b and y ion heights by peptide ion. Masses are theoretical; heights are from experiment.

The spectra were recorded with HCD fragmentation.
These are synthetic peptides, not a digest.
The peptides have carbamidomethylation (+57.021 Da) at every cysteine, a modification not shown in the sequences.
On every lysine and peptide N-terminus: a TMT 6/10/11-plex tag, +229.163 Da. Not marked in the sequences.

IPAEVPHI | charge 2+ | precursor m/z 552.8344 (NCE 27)
	mz:269.1608 int:150 "y2"
	mz:343.2543 int:320 "b1"
	mz:366.2136 int:999 "y3"
	mz:465.2820 int:90 "y4"
	mz:487.2870 int:699 "b7²⁺"
	mz:511.3441 int:20 "b3"
	mz:640.3867 int:320 "b4"
	mz:739.4551 int:839 "b5"
	mz:762.4145 int:110 "y7"
	mz:836.5079 int:30 "b6"

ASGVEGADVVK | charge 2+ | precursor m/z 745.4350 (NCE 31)
	mz:301.2073 int:420 "b1"
	mz:376.2757 int:949 "y1"
	mz:388.2393 int:120 "b2"
	mz:475.3441 int:330 "y2"
	mz:544.3292 int:390 "b4"
	mz:574.4125 int:769 "y3"
	mz:673.3718 int:480 "b5"
	mz:689.4395 int:110 "y4"
	mz:730.3933 int:100 "b6"
	mz:801.4304 int:240 "b7"
	mz:817.4981 int:480 "y6"
	mz:916.4573 int:999 "b8"
	mz:946.5406 int:320 "y7"
	mz:1015.5258 int:370 "b9"
	mz:1102.6306 int:110 "y9"
	mz:1114.5941 int:629 "b10"
	mz:1189.6626 int:400 "y10"

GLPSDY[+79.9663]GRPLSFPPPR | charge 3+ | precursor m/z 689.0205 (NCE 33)
	mz:175.1190 int:240 "y1"
	mz:233.6423 int:30 "y4²⁺"
	mz:272.1717 int:70 "y2"
	mz:287.1917 int:110 "b1"
	mz:369.2245 int:100 "y3"
	mz:400.2757 int:410 "b2"
	mz:455.7609 int:50 "y8²⁺"
	mz:466.2773 int:410 "y4"
	mz:578.2735 int:579 "b8²⁺"
	mz:584.3605 int:30 "b4"
	mz:613.3456 int:70 "y5"
	mz:683.3419 int:999 "b10²⁺"
	mz:683.8370 int:879 "y11²⁺"
	mz:699.3875 int:509 "b5"
	mz:700.3777 int:240 "y6"
	mz:726.8579 int:110 "b11²⁺"
	mz:784.8665 int:40 "y13²⁺"
	mz:800.3922 int:460 "b12²⁺"
	mz:833.3929 int:400 "y14²⁺"
	mz:848.9185 int:70 "b13²⁺"
	mz:889.9349 int:60 "y15²⁺"
	mz:897.4449 int:40 "b14²⁺"
	mz:910.5145 int:350 "y8"
	mz:942.4171 int:30 "b6"
	mz:945.9713 int:70 "b15²⁺"

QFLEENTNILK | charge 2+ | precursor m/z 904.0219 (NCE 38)
	mz:358.2288 int:999 "b1"
	mz:376.2757 int:999 "y1"
	mz:489.3598 int:629 "y2"
	mz:505.2972 int:679 "b2"
	mz:602.4438 int:150 "y3"
	mz:618.3813 int:450 "b3"
	mz:716.4868 int:220 "y4"
	mz:747.4238 int:470 "b4"
	mz:817.5345 int:110 "y5"
	mz:876.4664 int:230 "b5"
	mz:931.5774 int:180 "y6"
	mz:990.5094 int:210 "b6"
	mz:1060.6200 int:130 "y7"
	mz:1091.5570 int:120 "b7"
	mz:1189.6626 int:160 "y8"
	mz:1205.6000 int:250 "b8"
	mz:1302.7467 int:80 "y9"
	mz:1318.6841 int:110 "b9"
	mz:1431.7681 int:40 "b10"
	mz:1449.8151 int:100 "y10"

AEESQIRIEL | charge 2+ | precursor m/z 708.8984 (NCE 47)
	mz:132.1019 int:110 "y1"
	mz:261.1445 int:90 "y2"
	mz:301.2073 int:589 "b1"
	mz:374.2286 int:30 "y3"
	mz:430.2499 int:749 "b2"
	mz:522.2878 int:140 "b7²⁺"
	mz:530.3297 int:190 "y4"
	mz:559.2925 int:999 "b3"
	mz:578.8298 int:20 "b8²⁺"
	mz:643.4138 int:70 "y5"
	mz:646.3245 int:749 "b4"
	mz:771.4723 int:40 "y6"
	mz:774.3831 int:829 "b5"
	mz:858.5043 int:170 "y7"
	mz:887.4672 int:180 "b6"
	mz:987.5469 int:110 "y8"
	mz:1116.5895 int:50 "y9"

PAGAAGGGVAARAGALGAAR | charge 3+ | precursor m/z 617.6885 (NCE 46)
	mz:175.1190 int:999 "y1"
	mz:246.1561 int:70 "y2"
	mz:317.1932 int:60 "y3"
	mz:374.2146 int:160 "y4"
	mz:398.2601 int:220 "b2"
	mz:455.2816 int:230 "b3"
	mz:487.2987 int:90 "y5"
	mz:526.3187 int:430 "b4"
	mz:558.3358 int:70 "y6"
	mz:583.3356 int:60 "b12²⁺"
	mz:597.3558 int:230 "b5"
	mz:599.3442 int:30 "y14²⁺"
	mz:615.3573 int:300 "y7"
	mz:627.8549 int:50 "y15²⁺"
	mz:647.3649 int:40 "b14²⁺"
	mz:654.3773 int:130 "b6"
	mz:663.3735 int:70 "y16²⁺"
	mz:682.8834 int:90 "b15²⁺"
	mz:686.3944 int:420 "y8"
	mz:698.8920 int:40 "y17²⁺"
	mz:711.3987 int:200 "b7"
	mz:727.4028 int:150 "y18²⁺"
	mz:739.4255 int:60 "b16²⁺"
	mz:762.9213 int:100 "y19²⁺"
	mz:767.9362 int:150 "b17²⁺"
	mz:768.4202 int:829 "b8"
	mz:803.4548 int:50 "b18²⁺"
	mz:838.9733 int:100 "b19²⁺"
	mz:867.4886 int:180 "b9"
	mz:938.5257 int:70 "b10"
	mz:1009.5628 int:50 "b11"